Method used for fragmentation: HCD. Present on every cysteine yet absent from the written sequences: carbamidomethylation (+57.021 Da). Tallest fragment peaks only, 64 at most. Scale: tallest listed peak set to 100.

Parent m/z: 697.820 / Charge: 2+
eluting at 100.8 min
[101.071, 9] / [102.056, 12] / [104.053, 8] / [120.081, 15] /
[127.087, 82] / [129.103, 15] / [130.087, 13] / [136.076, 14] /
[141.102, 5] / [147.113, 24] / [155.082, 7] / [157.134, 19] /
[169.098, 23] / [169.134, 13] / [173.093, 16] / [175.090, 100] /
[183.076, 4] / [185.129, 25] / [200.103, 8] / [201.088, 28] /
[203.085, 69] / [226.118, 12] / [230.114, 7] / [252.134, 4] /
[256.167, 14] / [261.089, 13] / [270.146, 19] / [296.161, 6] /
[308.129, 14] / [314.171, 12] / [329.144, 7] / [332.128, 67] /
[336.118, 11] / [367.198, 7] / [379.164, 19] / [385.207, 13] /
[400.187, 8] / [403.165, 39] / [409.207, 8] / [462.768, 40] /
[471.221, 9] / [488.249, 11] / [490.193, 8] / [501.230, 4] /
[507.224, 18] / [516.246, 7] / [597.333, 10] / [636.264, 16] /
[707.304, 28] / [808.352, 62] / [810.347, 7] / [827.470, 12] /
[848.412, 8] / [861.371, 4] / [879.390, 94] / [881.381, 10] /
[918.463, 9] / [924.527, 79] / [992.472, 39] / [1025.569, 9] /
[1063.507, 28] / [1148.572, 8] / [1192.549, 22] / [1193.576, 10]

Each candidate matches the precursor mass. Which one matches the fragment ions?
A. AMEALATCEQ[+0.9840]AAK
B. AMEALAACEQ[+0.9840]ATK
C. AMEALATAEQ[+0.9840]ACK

C fits best. Tally of matched b and y ions: 11 for A, 10 for B and 13 for C.

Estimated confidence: 99%
Ion assignments:
- y1 +K, 147.113
- y4 +Q[+0.9840]AC, 507.224
- y5 +E, 636.264
- y6 +A, 707.304
- y7 +T, 808.352
- y8 +A, 879.390
- y9 +L, 992.472
- y10 +A, 1063.507
- y11 +E, 1192.549
- b2 +AM, 203.085
- b3 +E, 332.128
- b4 +A, 403.165
- b5 +L, 516.246
- y1-H2O, 129.103
- y1-NH3, 130.087
- y4-NH3, 490.193
- y8-H2O, 861.371
- a2, 175.090
- internal-AT-H2O, 155.082
- internal-AL-CO, 157.134
- internal-AT, 173.093
- internal-EA-H2O, 183.076
- internal-AL, 185.129
- internal-EA, 201.088
- internal-ALA, 256.167
- internal-ME, 261.089
- internal-EAL-H2O, 296.161
- internal-EAL, 314.171
- internal-EALA, 385.207
- imm. E, 102.056
- imm. M, 104.053